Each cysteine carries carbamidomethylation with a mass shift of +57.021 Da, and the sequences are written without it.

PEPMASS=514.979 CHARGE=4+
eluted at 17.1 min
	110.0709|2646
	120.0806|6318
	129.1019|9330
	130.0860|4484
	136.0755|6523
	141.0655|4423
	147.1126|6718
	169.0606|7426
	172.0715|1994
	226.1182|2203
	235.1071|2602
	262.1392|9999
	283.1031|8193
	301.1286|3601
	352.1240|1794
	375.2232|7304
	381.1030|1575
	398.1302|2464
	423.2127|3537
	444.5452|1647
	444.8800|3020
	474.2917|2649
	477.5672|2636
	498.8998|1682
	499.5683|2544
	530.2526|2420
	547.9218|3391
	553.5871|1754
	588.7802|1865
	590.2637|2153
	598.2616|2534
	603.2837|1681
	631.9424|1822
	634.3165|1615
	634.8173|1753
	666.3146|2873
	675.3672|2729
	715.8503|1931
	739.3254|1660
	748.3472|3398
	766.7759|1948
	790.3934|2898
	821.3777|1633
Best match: EGNDFYHEM(ox)KDSNVLDK
Probability: 0.99
Lower-ranked matches: nothing close
Precursor neutral mass: 2055.887 Da; Residues the ladder does not order: E1-D4, H7-K10, S12-N13
Ion assignments:
	110.0709|2646 immonium H
	120.0806|6318 immonium F
	129.1019|9330 y1-18
	130.0860|4484 y1-17
	136.0755|6523 immonium Y
	141.0655|4423 ?
	147.1126|6718 y1
	169.0606|7426 b2-18
	172.0715|1994 GN internal
	226.1182|2203 ?
	235.1071|2602 ?
	262.1392|9999 y2
	283.1031|8193 b3-18
	301.1286|3601 YH internal
	352.1240|1794 ?
	375.2232|7304 y3
	381.1030|1575 ?
	398.1302|2464 b4-18
	423.2127|3537 ?
	444.5452|1647 y11^3
	444.8800|3020 ?
	474.2917|2649 y4
	477.5672|2636 ?
	498.8998|1682 y12^3
	499.5683|2544 ?
	530.2526|2420 ?
	547.9218|3391 y13^3
	553.5871|1754 ?
	588.7802|1865 y10-18^2
	590.2637|2153 ?
	598.2616|2534 ?
	603.2837|1681 ?
	631.9424|1822 ?
	634.3165|1615 y11-64^2
	634.8173|1753 y11-64^2 isotope
	666.3146|2873 y11^2
	675.3672|2729 y6
	715.8503|1931 ?
	739.3254|1660 ?
	748.3472|3398 ?
	766.7759|1948 ?
	790.3934|2898 y7
	821.3777|1633 y13^2

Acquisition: Recorded for this sample: material: biological traces on historical clothing; extract: SDS-PAGE single band, trypsin digest. Protease: trypsin. The peptides were measured on Orbitrap Astral.